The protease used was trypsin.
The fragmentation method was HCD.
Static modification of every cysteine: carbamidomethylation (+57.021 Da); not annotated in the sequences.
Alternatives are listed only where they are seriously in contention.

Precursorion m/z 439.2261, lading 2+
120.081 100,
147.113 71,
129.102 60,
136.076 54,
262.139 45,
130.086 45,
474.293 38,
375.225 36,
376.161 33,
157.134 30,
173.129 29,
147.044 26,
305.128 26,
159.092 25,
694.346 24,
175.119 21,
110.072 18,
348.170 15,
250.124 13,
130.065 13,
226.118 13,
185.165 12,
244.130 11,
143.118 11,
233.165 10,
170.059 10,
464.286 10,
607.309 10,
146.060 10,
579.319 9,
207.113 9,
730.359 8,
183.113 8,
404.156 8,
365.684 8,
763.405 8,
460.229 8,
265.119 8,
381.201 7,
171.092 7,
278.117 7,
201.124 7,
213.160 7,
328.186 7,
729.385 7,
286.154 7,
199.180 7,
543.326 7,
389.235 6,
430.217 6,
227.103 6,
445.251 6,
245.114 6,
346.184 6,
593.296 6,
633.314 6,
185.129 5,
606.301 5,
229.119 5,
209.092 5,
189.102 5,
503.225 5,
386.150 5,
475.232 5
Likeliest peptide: KDCVEVK
Estimated confidence: favoured
Precursor neutral mass: 876.438 Da
Fragment annotation:
129.102  y1-H2O
130.086  y1-NH3
147.113  y1
226.118  b2-H2O
227.103  b2-NH3
244.130  b2
328.186  int(VEV)
375.225  y3
376.161  a3
386.150  b3-H2O
404.156  b3
430.217  precursor-H2O(2+)
474.293  y4
475.232  a4
503.225  b4